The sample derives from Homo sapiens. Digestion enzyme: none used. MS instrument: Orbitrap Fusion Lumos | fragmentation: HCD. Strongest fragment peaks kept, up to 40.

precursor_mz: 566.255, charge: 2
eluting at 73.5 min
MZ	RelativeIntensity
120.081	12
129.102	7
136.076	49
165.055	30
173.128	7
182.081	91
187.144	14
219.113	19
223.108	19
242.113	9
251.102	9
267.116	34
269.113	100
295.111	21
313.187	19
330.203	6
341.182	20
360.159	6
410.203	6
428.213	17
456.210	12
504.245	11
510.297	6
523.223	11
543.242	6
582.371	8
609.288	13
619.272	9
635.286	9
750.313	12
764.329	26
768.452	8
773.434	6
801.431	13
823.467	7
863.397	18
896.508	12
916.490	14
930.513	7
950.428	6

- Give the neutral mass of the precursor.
  First m/z − 1.00728, then × 2: 1130.495 Da.

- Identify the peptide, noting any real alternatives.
  1) YMIDPSGVSY (confidence 0.99)

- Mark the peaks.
  immonium Y	136.076
y1	182.081
int PSG	242.113
y2-H2O	251.102
a2	267.116
y2	269.113
b2	295.111
int PSGV	341.182
int MID	360.159
int PSGVS	428.213
b4	523.223
y6	609.288
b7	764.329
b8	863.397
b9	950.428

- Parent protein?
  Proteasome subunit alpha type-3 (PSMA3, P25788), residues 150 to 159.

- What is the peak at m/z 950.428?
  Peak m/z 950.428 -> b9: the first 9 residues (YMIDPSGVS), charge 1+.

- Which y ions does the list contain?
  y1, y2 and y6.

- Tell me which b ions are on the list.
  b2, b4, b7, b8 and b9.